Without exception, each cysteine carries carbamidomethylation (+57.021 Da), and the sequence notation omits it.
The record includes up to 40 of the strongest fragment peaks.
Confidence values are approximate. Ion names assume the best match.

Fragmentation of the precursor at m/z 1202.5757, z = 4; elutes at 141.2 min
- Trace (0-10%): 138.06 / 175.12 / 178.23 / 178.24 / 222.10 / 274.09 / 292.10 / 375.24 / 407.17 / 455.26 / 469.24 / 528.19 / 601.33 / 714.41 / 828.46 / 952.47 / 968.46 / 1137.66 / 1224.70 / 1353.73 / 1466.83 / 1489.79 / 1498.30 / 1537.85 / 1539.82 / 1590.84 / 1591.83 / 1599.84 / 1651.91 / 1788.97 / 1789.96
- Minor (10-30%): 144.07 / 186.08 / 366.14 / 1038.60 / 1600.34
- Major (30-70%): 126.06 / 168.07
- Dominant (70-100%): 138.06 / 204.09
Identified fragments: 175.12 y1 +R, 375.24 y3 +SL, 601.33 y5 +PE, 714.41 y6 +L, 828.46 y7 +N, 1038.60 y9 +PL, 1137.66 y10 +V, 1224.70 y11 +S, 1353.73 y12 +E, 1466.83 y13 +L, 1537.85 y14 +A, 1651.91 y15 +N, 1788.97 y16 +H, 455.26 b4, 138.06 HexNAc fragment oxonium, 144.07 HexNAc fragment oxonium, 168.07 HexNAc-2H2O oxonium, 186.08 HexNAc-H2O oxonium, 204.09 HexNAc oxonium, 366.14 HexHexNAc oxonium, 528.19 Hex2HexNAc oxonium, 1498.30 Y0++, 1599.84 Y1++, 1600.34 Y1++ iso1
Proposed peptides:
#1 LNNLTFLYLDHNALESVPLNLPESLR with an N-glycan of about 1810 Da, composition not settled, taking the precursor as the M+2 isotope peak - probable, 90%

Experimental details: Species: Homo sapiens. Experimental condition: material: annulus fibrosus; clinical group: adolescent idiopathic scoliosis (young, non-degenerated); treatment: ex vivo explant culture with heavy arginine and lysine in hypoxia (1% oxygen); time: 7 days; medium: arginine- and lysine-free alpha-MEM with 10% dialysed FBS, Arg6 and Lys4. Digest: trypsin. Spectra were recorded on Orbitrap Fusion Lumos using HCD fragmentation.